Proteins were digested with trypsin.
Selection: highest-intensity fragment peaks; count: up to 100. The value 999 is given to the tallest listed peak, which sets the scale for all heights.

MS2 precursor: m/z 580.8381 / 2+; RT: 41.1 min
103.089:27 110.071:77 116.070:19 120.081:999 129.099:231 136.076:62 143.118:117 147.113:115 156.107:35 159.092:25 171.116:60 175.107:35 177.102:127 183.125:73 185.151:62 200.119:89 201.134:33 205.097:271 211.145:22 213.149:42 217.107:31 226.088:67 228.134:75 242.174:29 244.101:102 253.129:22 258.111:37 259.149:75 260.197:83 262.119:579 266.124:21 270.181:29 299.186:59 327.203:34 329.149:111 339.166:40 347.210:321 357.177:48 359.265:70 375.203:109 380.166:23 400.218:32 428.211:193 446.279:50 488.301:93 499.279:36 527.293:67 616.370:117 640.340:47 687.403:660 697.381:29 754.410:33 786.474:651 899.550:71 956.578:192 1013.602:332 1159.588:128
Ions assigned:
y1 +K: 147.113
y2 +L: 260.197
y3 +V: 359.265
y5 +QE: 616.370
y6 +A: 687.403
y7 +V: 786.474
y8 +L: 899.550
y9 +G: 956.578
y10 +G: 1013.602
b2 +FG: 205.097
b3 +G: 262.119
b4 +L: 375.203
b6-H2O: 527.293
a2: 177.102
a4: 347.210
internal-GGL: 228.134
internal-QE: 258.111
internal-GLV: 270.181
internal-GGLV: 327.203
internal-QEV-H2O: 339.166
internal-QEV: 357.177
internal-VAQE: 428.211
Imm-F: 120.081
Best match: FGGLVAQEVLK [0.99]
PTMs: none | Monoisotopic mass: 1159.6601 Da | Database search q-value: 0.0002 | Observed mass: 1159.662 Da | Specificity: one end was not made by the enzyme | Order not fixed by the main ion series: Q7-E8